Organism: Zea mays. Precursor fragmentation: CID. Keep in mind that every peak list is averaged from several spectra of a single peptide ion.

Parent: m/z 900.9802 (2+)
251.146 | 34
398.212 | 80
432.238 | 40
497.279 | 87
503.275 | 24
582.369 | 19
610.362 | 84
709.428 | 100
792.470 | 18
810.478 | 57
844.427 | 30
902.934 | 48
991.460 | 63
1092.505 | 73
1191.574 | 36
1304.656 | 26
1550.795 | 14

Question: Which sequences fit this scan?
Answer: LHFVLVTPDFEAPTSK (confidence 0.99)

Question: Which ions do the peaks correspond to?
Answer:
- b2, 251.146
- b3, 398.212
- y4, 432.238
- b4, 497.279
- y5, 503.275
- a5, 582.369
- b5, 610.362
- b6, 709.428
- b7-H2O, 792.470
- b7, 810.478
- y15 2+, 844.427
- y9, 991.460
- y10, 1092.505
- y11, 1191.574
- y12, 1304.656
- y14, 1550.795

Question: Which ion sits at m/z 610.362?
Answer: m/z 610.362 is b5: the first 5 residues (LHFVL), charge 1+.

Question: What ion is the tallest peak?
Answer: m/z 709.428 is assigned as b6, that is, the first 6 residues (LHFVLV), charge 1+.